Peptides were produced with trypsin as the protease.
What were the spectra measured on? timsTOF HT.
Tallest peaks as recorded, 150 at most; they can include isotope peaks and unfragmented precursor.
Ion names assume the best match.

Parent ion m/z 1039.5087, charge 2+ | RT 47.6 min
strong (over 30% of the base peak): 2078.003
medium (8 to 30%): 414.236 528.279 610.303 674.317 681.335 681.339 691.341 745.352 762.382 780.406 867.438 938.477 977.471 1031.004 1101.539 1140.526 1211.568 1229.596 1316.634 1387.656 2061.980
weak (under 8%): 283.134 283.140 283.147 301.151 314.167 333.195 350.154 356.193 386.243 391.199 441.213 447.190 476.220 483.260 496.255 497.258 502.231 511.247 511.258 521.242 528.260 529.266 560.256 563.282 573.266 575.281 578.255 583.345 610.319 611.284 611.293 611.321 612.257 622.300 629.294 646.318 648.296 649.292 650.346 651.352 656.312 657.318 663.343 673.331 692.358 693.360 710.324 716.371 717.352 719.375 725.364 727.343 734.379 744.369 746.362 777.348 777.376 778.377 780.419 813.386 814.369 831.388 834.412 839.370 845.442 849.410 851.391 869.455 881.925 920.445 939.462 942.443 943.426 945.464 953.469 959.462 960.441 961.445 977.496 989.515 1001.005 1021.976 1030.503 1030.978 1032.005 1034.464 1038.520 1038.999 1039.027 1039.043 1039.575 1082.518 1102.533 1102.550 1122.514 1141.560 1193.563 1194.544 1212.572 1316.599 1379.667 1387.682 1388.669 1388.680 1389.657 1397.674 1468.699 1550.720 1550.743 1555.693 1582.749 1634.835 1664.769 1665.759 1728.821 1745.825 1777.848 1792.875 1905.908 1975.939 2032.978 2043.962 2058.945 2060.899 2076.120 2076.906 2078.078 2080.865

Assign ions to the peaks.
y2 +WK 333.195
y3 +Y 496.255
y4 +N 610.303
y5 +A 681.335
y6 +V 780.406
y7 +S 867.438
y8 +A 938.477
y9 +Y 1101.539
y10 +Q 1229.596
y11 +S 1316.634
y12 +A 1387.656
y13 +Y 1550.720
y14 +N 1664.769
y15 +L 1777.848
y16 +Q 1905.908
y16++ 953.469
b3 +ATQ 301.151
b4 +L 414.236
b5 +N 528.279
b6 +Y 691.341
b7 +A 762.382
b8 +S 849.410
b9 +Q 977.471
b10 +Y 1140.526
b11 +A 1211.568
b13 +SV 1397.674
b14 +A 1468.699
b15 +N 1582.749
b16 +Y 1745.825
b3-H2O 283.140
b5-NH3 511.247
b6-H2O 673.331
b6-NH3 674.317
b7-H2O 744.369
b7-NH3 745.352
b8-H2O 831.388
b9-H2O 959.462
b9-NH3 960.441
b10-H2O 1122.514
b11-H2O 1193.563
b11-NH3 1194.544
b13-H2O 1379.667
b16-NH3 1728.821
a4 386.243
a6 663.343
parent-H2O++ 1030.503
parent-NH3++ 1030.978
parent 2078.003
internal YW 350.154
internal QLN 356.193
internal LNY 391.199
y3 M+1 497.258
b9-NH3 M+1 961.445
parent-H2O++ M+1 1031.004
y9 M+1 1102.533
y9 M+1 1102.550
b11 M+1 1212.572
y12 M+1 1388.669

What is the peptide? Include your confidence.
ATQLNYASQYASVANYWK
Reliability: 0.99

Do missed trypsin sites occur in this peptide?
Zero missed sites.

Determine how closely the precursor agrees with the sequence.
Calculation gives m/z 1039.5025, hence an error of +5.9 ppm.